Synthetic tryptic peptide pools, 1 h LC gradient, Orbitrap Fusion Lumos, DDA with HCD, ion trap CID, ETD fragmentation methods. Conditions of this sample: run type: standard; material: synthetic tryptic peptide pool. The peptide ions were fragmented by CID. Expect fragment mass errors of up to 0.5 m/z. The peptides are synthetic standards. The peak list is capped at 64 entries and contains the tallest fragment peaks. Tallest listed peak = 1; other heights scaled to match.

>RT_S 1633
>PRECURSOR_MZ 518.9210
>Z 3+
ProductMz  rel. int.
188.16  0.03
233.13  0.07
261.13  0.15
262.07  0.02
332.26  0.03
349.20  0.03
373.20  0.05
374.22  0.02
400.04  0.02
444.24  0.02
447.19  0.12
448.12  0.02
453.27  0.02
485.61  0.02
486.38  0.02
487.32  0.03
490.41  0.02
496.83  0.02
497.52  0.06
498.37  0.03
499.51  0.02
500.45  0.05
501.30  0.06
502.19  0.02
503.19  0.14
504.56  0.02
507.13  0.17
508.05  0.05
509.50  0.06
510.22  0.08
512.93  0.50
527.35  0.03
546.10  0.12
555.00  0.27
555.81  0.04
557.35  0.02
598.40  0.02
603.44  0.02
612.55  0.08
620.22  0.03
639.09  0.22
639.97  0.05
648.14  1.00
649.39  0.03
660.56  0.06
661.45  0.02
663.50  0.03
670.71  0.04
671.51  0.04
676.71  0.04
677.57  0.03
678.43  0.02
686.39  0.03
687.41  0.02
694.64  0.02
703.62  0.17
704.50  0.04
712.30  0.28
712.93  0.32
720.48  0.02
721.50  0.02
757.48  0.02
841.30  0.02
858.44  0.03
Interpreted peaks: 648.14: y12++ | 512.93: parent-H2O+++ | 712.30: y13++ | 555.00: y10++ | 639.09: y12-H2O++ | 703.62: y13-H2O++ | 261.13: b2 | 546.10: y10-H2O++ | 447.19: b4 | 612.55: y11++ | 233.13: a2 | 373.20: y3 | 858.44: y8 | 686.39: y6 | 332.26: b3 | 486.38: y4 | 448.12: b4 isotope | 757.48: y7
What it could be: {"MEADIHTAEALPEK": "99%"}
Modified residues: none; Molecular formula: C66H107N17O24S; Explained intensity: 62%; Bonds covered: 9 of 13; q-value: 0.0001; Precursor neutral mass: 1553.741 Da